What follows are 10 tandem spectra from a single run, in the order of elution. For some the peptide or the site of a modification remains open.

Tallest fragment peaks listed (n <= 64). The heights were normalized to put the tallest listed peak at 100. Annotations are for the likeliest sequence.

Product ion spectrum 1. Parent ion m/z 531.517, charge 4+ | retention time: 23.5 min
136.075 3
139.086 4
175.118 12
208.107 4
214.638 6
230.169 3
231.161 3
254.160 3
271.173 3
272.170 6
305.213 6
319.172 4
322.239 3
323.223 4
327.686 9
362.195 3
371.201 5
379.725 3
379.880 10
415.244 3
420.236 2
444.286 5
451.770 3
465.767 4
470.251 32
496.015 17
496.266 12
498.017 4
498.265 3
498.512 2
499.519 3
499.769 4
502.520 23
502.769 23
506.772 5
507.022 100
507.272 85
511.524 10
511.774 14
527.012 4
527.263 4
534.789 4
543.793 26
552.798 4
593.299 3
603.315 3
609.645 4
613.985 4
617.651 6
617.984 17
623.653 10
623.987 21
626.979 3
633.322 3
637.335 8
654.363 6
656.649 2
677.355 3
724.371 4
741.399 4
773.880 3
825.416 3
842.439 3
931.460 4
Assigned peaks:
175.118,y1
272.170,y2
214.638,y3²⁺
654.363,y5
327.686,y5²⁺
741.399,y6
371.201,y6²⁺
842.439,y7
470.251,y8²⁺
231.161,b1²⁺
379.725,b4²⁺
415.244,b5²⁺
465.767,b6²⁺
254.160,y2-H2O
637.335,y5-NH3
319.172,y5-NH3²⁺
724.371,y6-NH3
362.195,y6-H2O²⁺
825.416,y7-NH3
271.173,b2-NH3²⁺
543.793,b8-H3PO4²⁺
507.022,precursor-H3PO4⁴⁺
527.012,precursor-H2O⁴⁺
527.263,precursor-NH3⁴⁺
305.213,intact tag
507.272,precursor-H3PO4⁴⁺ M+1
Ranking:
#1 (+304.21)-RPAEATSS(+79.97)PTSPERPR 80%
#2 (+304.21)-RPAEATS(+79.97)SPTSPERPR 15%
These differ only in where the modification sits.
Protein's organism: Homo sapiens; Precursor neutral mass: 2122.039 Da

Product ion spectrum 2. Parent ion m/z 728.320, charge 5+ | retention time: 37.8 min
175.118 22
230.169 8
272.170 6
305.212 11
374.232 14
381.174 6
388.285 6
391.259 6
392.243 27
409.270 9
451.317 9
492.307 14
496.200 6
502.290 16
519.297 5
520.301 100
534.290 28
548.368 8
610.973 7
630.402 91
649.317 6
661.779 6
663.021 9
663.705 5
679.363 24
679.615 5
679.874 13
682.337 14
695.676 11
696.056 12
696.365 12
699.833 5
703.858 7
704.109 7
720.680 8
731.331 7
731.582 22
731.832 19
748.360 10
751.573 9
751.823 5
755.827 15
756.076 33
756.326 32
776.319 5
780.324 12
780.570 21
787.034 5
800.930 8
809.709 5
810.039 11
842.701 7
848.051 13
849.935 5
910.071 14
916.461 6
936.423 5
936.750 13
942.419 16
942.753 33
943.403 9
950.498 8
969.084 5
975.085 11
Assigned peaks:
175.118,y1
950.498,y8
679.363,y12²⁺
800.930,y14²⁺
534.290,y14³⁺
610.973,y16³⁺
649.317,y17³⁺
682.337,y18³⁺
720.680,y19³⁺
392.243,b1
520.301,b2
849.935,y15-NH3²⁺
502.290,b2-H2O
492.307,a2
381.174,int. PPGE
496.200,int. PPGED
305.212,intact tag
Ranking:
#1 (+304.21)-SQPPGEDS(+79.97)DT(+79.97)DVDDDSRPPGRPAEVHLER 80%
#2 (+304.21)-SQPPGEDS(+79.97)DTDVDDDS(+79.97)RPPGRPAEVHLER 5%
These differ only in where the modification sits.
Protein's organism: Homo sapiens; Precursor neutral mass: 3636.564 Da

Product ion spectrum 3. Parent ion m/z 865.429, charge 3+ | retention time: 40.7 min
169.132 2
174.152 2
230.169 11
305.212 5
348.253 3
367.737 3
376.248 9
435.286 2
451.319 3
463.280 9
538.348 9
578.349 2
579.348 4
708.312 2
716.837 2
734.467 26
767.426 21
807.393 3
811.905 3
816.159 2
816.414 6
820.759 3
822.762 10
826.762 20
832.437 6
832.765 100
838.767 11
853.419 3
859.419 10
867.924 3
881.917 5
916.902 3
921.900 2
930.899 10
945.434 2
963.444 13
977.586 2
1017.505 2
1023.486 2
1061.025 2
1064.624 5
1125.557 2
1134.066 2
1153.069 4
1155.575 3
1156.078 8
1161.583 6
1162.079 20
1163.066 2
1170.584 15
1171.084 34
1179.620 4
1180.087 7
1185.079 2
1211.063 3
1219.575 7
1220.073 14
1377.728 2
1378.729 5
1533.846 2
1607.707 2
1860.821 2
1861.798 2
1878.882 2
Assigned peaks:
451.319,y1
538.348,y2
734.467,y4
367.737,y4²⁺
977.586,y7
1064.624,y8
1533.846,y12
767.426,y12²⁺
376.248,b1
463.280,b2
807.393,b5
708.312,b10²⁺
930.899,b15²⁺
1017.505,y17-H3PO4²⁺
1061.025,y18-H3PO4²⁺
963.444,b7-H3PO4
716.837,b11-H3PO4²⁺
881.917,b15-H3PO4²⁺
921.900,b15-H2O²⁺
1023.486,b18-H3PO4²⁺
348.253,a1
435.286,a2
832.765,precursor-H3PO4³⁺
859.419,precursor-H2O³⁺
305.212,intact tag
Ranking:
#1 (+304.21)-ASPSC(+57.02)SS(+79.97)PTRDSSGVPVSK(+304.21) 85%
#2 (+304.21)-ASPSC(+57.02)S(+79.97)SPTRDSSGVPVSK(+304.21) 15%
These differ only in where the modification sits.
Protein's organism: Homo sapiens; Precursor neutral mass: 2593.265 Da

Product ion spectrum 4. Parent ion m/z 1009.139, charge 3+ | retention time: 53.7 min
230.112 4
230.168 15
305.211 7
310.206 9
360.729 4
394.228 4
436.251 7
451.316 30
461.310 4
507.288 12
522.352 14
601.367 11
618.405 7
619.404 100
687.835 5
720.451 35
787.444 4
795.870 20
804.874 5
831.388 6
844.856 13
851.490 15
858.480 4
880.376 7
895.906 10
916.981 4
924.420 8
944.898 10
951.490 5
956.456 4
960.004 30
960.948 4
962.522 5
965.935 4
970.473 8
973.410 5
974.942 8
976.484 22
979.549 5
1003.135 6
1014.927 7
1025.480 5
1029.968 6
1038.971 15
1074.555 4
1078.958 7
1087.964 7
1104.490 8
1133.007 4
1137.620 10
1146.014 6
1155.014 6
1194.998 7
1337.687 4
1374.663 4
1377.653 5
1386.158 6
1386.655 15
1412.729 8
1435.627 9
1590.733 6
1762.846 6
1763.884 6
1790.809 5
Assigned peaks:
451.316,y1
522.352,y2
619.404,y3
310.206,y3²⁺
720.451,y4
360.729,y4²⁺
851.490,y5
979.549,y6
1137.620,y8
1337.687,y10
461.310,b1
956.456,b5
844.856,b12²⁺
880.376,b13²⁺
944.898,b14²⁺
973.410,b15²⁺
1087.964,b17²⁺
962.522,y6-NH3
601.367,b3-H3PO4
787.444,b4-H3PO4
394.228,b4-H3PO4²⁺
858.480,b5-H3PO4
1025.480,b6-H2O
1074.555,b7-H3PO4
1374.663,b10-H3PO4
687.835,b10-H3PO4²⁺
1590.733,b12-H3PO4
795.870,b12-H3PO4²⁺
831.388,b13-H3PO4²⁺
1790.809,b14-H3PO4
895.906,b14-H3PO4²⁺
924.420,b15-H3PO4²⁺
974.942,b16-H3PO4²⁺
1014.927,b16-H2O²⁺
1038.971,b17-H3PO4²⁺
1078.958,b17-H2O²⁺
1104.490,b18-H3PO4²⁺
1155.014,b19-H3PO4²⁺
1194.998,b19-H2O²⁺
976.484,precursor-H3PO4³⁺
1003.135,precursor-H2O³⁺
230.112,int. TQ
305.211,intact tag
Ranking:
#1 (+304.21)-RAS(+79.97)WASENGETDAEGTQMTPAK(+304.21) 99%
Protein's organism: Homo sapiens; Precursor neutral mass: 3024.395 Da

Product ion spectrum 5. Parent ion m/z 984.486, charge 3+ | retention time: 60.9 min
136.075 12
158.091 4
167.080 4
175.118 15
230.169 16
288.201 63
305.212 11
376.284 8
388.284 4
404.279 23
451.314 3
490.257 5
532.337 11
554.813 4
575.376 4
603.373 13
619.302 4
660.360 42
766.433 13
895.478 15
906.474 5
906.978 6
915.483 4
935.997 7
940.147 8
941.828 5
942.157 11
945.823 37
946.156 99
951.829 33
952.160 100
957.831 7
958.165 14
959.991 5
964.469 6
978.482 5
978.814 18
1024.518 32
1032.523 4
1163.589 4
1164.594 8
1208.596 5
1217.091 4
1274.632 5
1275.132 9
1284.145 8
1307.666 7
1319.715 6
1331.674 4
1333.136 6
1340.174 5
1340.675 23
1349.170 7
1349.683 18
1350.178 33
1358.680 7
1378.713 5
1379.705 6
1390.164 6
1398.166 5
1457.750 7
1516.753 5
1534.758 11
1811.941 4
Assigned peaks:
175.118,y1
288.201,y2
490.257,y4
619.302,y5
554.813,y7²⁺
1319.715,y9
660.360,y9²⁺
964.469,y15²⁺
404.279,b1
532.337,b2
603.373,b3
766.433,b4
895.478,b5
1024.518,b6
1208.596,b8
1307.666,b9
1378.713,b10
158.091,y1-NH3
915.483,y15-H3PO4²⁺
1534.758,b12-H3PO4
1340.174,b20-H3PO4²⁺
376.284,a1
575.376,a3
951.829,precursor-H3PO4³⁺
978.482,precursor-H2O³⁺
978.814,precursor-NH3³⁺
136.075,immonium Y
305.212,intact tag
952.160,precursor-H3PO4³⁺ M+1
1379.705,b10 M+1
Ranking:
#1 (+304.21)-VQAYEEPSVASS(+79.97)PNGK(+304.21)ESDLR 90%
#2 (+304.21)-VQAYEEPSVAS(+79.97)SPNGK(+304.21)ESDLR 10%
These differ only in where the modification sits.
Protein's organism: Homo sapiens; Precursor neutral mass: 2950.436 Da

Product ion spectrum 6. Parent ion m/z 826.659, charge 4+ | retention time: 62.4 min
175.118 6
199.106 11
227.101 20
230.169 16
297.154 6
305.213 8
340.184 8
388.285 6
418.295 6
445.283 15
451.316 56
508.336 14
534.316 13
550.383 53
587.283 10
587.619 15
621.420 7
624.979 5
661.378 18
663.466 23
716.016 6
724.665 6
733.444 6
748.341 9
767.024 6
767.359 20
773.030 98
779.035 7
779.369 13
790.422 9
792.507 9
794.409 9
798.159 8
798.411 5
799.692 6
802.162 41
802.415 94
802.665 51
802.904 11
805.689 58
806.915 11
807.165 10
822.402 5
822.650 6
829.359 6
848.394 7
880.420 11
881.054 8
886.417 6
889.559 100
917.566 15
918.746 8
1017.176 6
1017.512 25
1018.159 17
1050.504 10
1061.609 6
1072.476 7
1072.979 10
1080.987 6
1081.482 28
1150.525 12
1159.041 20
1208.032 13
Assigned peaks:
451.316,y1
550.383,y2
663.466,y3
792.507,y4
889.559,y5
445.283,y5²⁺
1061.609,y7
418.295,b1
661.378,b4
790.422,b5
724.665,b17³⁺
748.341,b18³⁺
1150.525,b19²⁺
1208.032,b20²⁺
805.689,b20³⁺
881.054,b22³⁺
918.746,b23³⁺
880.420,b14-H3PO4²⁺
1159.041,b20-H3PO4²⁺
802.162,precursor-H3PO4⁴⁺
822.402,precursor-NH3⁴⁺
199.106,int. PE-CO
227.101,int. PE
340.184,int. PEI
305.213,intact tag
802.415,precursor-H3PO4⁴⁺ M+1
802.665,precursor-H3PO4⁴⁺ M+2
822.650,precursor-NH3⁴⁺ M+1
Ranking:
#1 (+304.21)-LGADES(+79.97)EEEGRRGSLSNAGDPEIVK(+304.21) 80%
#2 (+304.21)-LGADESEEEGRRGS(+79.97)LSNAGDPEIVK(+304.21) 15%
These differ only in where the modification sits.
Protein's organism: Homo sapiens; Precursor neutral mass: 3302.607 Da

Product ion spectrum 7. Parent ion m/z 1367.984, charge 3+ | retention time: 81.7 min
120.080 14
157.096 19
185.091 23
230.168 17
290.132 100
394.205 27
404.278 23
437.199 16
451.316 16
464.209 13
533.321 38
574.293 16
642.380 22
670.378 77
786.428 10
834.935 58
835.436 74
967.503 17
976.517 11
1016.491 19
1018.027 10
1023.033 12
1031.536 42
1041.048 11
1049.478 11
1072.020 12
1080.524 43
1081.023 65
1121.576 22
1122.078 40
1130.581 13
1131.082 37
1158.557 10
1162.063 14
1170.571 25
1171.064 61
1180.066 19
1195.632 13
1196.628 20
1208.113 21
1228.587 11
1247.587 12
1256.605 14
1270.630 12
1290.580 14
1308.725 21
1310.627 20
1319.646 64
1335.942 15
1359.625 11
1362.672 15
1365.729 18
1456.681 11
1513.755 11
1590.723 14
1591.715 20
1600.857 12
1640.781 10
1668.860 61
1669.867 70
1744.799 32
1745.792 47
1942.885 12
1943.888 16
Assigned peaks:
290.132,y3
437.199,y4
1590.723,y15
1744.799,y17
1942.885,y19
404.278,b1
533.321,b2
670.378,b3
1195.632,b9
1308.725,b10
1365.729,b11
1016.491,b17²⁺
1080.524,b18²⁺
1256.605,b22²⁺
1049.478,y10-NH3
1668.860,b14-H3PO4
834.935,b14-H3PO4²⁺
967.503,b17-H3PO4²⁺
1031.536,b18-H3PO4²⁺
1072.020,b18-NH3²⁺
1130.581,b20-H3PO4²⁺
1170.571,b20-H2O²⁺
1171.064,b20-NH3²⁺
1247.587,b22-H2O²⁺
642.380,a3
157.096,int. GV
185.091,int. PS
394.205,int. PPAQ
464.209,int. PGPPD
120.080,immonium F
835.436,b14-H3PO4²⁺ M+1
1081.023,b18²⁺ M+1
1591.715,y15 M+1
1669.867,b14-H3PO4 M+1
1745.792,y17 M+1
1943.888,y19 M+1
Ranking:
#1 (+304.21)-VEHPNGTGVLGPHS(+79.97)PPAQPTPGPPDNTLQETGTFPSS 90%
Protein's organism: Homo sapiens; Precursor neutral mass: 4100.930 Da

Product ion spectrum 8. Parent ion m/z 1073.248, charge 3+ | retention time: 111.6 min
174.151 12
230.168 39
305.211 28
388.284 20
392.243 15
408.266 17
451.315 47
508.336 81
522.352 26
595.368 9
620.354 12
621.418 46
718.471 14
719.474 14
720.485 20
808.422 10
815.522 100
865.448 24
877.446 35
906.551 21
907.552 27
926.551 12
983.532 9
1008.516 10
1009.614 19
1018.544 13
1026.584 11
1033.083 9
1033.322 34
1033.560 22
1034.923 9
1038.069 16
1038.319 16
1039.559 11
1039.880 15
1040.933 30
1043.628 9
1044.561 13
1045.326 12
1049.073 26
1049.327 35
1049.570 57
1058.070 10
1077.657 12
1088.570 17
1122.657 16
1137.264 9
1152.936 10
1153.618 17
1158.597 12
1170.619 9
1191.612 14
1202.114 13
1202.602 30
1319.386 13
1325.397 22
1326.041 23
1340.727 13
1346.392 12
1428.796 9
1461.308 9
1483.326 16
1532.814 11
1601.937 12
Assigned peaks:
451.315,y1
522.352,y2
621.418,y3
718.471,y4
815.522,y5
408.266,y5²⁺
1043.628,y7
392.243,b1
620.354,b3
808.422,b5
1202.114,b16²⁺
926.551,y6-H2O
877.446,b6-H3PO4
305.211,intact tag
Ranking:
#1 (+304.21)-SVESTS(+79.97)PEPSK(+304.21)IMLVEPPVAK(+304.21) 90%
Protein's organism: Homo sapiens; Precursor neutral mass: 3216.722 Da

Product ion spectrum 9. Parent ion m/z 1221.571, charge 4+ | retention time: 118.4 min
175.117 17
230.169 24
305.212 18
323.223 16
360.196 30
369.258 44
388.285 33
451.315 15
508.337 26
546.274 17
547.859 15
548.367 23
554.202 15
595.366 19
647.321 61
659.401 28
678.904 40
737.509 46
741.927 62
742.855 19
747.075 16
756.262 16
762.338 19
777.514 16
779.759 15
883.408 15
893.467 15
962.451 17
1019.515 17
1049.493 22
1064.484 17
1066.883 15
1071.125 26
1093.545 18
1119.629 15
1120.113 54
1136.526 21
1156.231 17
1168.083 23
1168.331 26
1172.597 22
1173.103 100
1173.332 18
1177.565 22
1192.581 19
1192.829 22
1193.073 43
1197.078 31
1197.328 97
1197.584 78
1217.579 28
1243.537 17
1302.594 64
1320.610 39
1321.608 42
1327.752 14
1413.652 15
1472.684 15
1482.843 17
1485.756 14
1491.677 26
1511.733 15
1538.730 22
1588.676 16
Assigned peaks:
175.117,y1
360.196,y4
546.274,y5
647.321,y6
762.338,y7
962.451,y9
1049.493,y10
1136.526,y11
1320.610,y13
737.509,b1
369.258,b1²⁺
547.859,b4²⁺
678.904,b6²⁺
1120.113,b11²⁺
747.075,b11³⁺
1302.594,y13-H2O
1482.843,b8-H3PO4
741.927,b8-H3PO4²⁺
1071.125,b11-H3PO4²⁺
1197.078,precursor-H3PO4⁴⁺
554.202,int. PPEDD
659.401,int. PEK(+304.21)
305.212,intact tag
1197.328,precursor-H3PO4⁴⁺ M+1
1197.584,precursor-H3PO4⁴⁺ M+2
1321.608,y13 M+1
Ranking:
#1 (+304.21)-K(+304.21)PLFFDGS(+79.97)PEK(+304.21)PPEDDSDSLTTS(+79.97)PSSSSLDTWGAGR 55%
#2 (+304.21)-K(+304.21)PLFFDGS(+79.97)PEK(+304.21)PPEDDS(+79.97)DSLTTSPSSSSLDTWGAGR 10%
#3 (+304.21)-K(+304.21)PLFFDGS(+79.97)PEK(+304.21)PPEDDSDS(+79.97)LTTSPSSSSLDTWGAGR 10%
#4 (+304.21)-K(+304.21)PLFFDGS(+79.97)PEK(+304.21)PPEDDSDSLTTSPS(+79.97)SSSLDTWGAGR 5%
These differ only in where the modification sits.
Precursor neutral mass: 4882.255 Da

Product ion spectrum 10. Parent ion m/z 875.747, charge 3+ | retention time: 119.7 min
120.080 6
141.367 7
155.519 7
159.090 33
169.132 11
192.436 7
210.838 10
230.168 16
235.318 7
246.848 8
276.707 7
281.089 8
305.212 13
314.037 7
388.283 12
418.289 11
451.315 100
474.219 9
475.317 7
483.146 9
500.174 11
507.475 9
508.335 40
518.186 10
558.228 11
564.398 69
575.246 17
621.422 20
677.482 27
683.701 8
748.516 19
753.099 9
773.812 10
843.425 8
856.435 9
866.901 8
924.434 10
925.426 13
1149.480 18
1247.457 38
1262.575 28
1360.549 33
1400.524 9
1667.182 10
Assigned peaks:
451.315,y1
564.398,y2
677.482,y3
748.516,y4
1247.457,b9
1360.549,b10
1149.480,b9-H3PO4
1262.575,b10-H3PO4
518.186,int. WDDT
159.090,immonium W
305.212,intact tag
Ranking:
#1 (+304.21)-GTGQS(+79.97)DDSDIWDDTALIK(+304.21) 75%
#2 (+304.21)-GT(+79.97)GQSDDSDIWDDTALIK(+304.21) 10%
These differ only in where the modification sits.
Protein's organism: Homo sapiens; Precursor neutral mass: 2624.219 Da

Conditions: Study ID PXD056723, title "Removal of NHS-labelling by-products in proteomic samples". Organisms in this study: Homo sapiens and Bos taurus. Sample conditions: strain: Expi293; material: cell line tryptic peptides; treatment: pooled quench conditions; extract: phosphopeptide enriched (Zr IMAC); pooled channels: Tris, hydroxylamine, methylamine quench. The peptides come from proteins digested with trypsin. Instrument: Orbitrap Ascend (fragmentation by HCD).